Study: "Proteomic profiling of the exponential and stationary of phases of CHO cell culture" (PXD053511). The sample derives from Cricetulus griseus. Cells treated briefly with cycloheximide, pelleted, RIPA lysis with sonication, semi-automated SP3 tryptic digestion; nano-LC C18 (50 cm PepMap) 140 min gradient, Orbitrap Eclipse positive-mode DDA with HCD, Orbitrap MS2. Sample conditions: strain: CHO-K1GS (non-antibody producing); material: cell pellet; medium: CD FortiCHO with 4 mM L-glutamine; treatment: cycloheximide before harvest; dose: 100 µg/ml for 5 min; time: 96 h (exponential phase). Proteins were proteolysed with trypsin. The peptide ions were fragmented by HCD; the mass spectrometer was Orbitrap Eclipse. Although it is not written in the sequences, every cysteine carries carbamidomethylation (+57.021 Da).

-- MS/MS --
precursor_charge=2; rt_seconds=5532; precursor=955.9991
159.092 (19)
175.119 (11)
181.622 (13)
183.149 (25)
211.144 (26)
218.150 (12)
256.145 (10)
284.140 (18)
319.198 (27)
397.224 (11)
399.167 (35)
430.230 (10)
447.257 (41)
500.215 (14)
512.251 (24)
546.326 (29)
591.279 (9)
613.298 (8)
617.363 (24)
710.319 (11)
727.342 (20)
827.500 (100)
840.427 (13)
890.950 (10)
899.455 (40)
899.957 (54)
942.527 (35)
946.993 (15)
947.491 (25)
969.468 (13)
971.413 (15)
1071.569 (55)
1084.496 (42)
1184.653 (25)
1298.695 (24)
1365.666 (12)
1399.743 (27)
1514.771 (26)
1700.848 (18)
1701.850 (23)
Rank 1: LPWDTNLEDPLAVQTAK (0.99)
Mods: none; Formula: C86H135N21O28; Share of listed intensity explained: 95%; Cleavages seen: 14 of 16; Observed mass: 1909.984 Da
Identified fragments: y2 = 218.15 | y3 = 319.20 | y4 = 447.26 | y5 = 546.33 | y6 = 617.36 | y8 = 827.50 | y9 = 942.53 | y10 = 1071.57 | y11 = 1184.65 | y12 = 1298.70 | y13 = 1399.74 | y14 = 1514.77 | y15 = 1700.85 | y16++ = 899.46 | b2 = 211.14 | b3 = 397.22 | b4 = 512.25 | b5 = 613.30 | b6 = 727.34 | b7 = 840.43 | b8 = 969.47 | b9 = 1084.50 | b12 = 1365.67 | y4-NH3 = 430.23 | y16-NH3++ = 890.95 | b6-NH3 = 710.32 | a2 = 183.15 | parent-H2O++ = 946.99 | parent-NH3++ = 947.49 | int PW-CO = 256.15 | int PW = 284.14 | int PWD = 399.17 | int PWDT = 500.22 | Imm-W = 159.09 | y16++ M+1 = 899.96 | y15 M+1 = 1701.85